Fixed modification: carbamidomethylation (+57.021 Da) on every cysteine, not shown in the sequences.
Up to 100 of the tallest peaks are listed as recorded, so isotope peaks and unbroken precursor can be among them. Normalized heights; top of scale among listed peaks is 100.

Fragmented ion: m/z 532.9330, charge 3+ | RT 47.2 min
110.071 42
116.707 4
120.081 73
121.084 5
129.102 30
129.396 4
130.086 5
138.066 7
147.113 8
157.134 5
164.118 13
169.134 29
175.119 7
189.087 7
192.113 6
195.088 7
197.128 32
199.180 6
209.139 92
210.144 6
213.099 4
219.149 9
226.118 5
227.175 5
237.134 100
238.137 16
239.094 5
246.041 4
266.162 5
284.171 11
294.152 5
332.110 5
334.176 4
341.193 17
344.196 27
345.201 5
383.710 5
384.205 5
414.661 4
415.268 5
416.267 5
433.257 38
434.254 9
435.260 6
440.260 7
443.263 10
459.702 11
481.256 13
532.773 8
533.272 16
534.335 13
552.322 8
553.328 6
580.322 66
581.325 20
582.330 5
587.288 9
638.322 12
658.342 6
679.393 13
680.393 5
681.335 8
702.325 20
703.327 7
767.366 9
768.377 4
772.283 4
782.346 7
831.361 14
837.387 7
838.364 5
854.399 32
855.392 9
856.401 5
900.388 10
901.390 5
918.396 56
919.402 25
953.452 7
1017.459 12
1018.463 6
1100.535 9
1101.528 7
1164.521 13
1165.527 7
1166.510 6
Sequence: HVPVFVSEDM(ox)VGHK
Confidence: confident
Modified residues: oxidation on M10; Monoisotopic mass: 1595.7766 Da; Mass error: +0.3 ppm; Backbone bonds with an ion: 11 of 13; Protein match: Small ribosomal subunit protein uS19 (rpsS, A0ABM5M3T6); Residues: 57-70; Organism: Bacillus atrophaeus; Residues whose order the peaks leave open: H1-V2, P3-V4
Fragment annotation:
ion	m/z
H immonium	110.071
F immonium	120.081
F immonium iso1	121.084
y1-H2O	129.102
y1-NH3	130.086
y1	147.113
int. VP-CO	169.134
int. GH	195.088
int. VP	197.128
a2	209.139
a2 iso1	210.144
b2	237.134
b2 iso1	238.137
y2-H2O	266.162
y2	284.171
y5²⁺	294.152
int. SED	332.110
int. FVS	334.176
y3	341.193
int. PVF	344.196
int. PVF iso1	345.201
b7²⁺	383.710
b4	433.257
y4	440.260
int. VPVF	443.263
y8²⁺	459.702
b5	580.322
b5 iso1	581.325
b5 iso2	582.330
y5	587.288
y6-CH4SO	638.322
b6	679.393
b6 iso1	680.393
y6	702.325
y6 iso1	703.327
y7-CH4SO	767.366
y7	831.361
y8-CH4SO	854.399
y8-H2O	900.388
y8-H2O iso1	901.390
y8	918.396
y8 iso1	919.402
y9	1017.459
y9 iso1	1018.463
y10-CH4SO	1100.535
y10	1164.521
y10 iso1	1165.527

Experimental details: The sample under study is from Bacillus atrophaeus ATCC 9372. Conditions of this sample: strain: ATCC 9372; material: spores; extract: SDS-PAGE single band, trypsin digest. Protease for the digest: trypsin. Acquired on Q Exactive HF.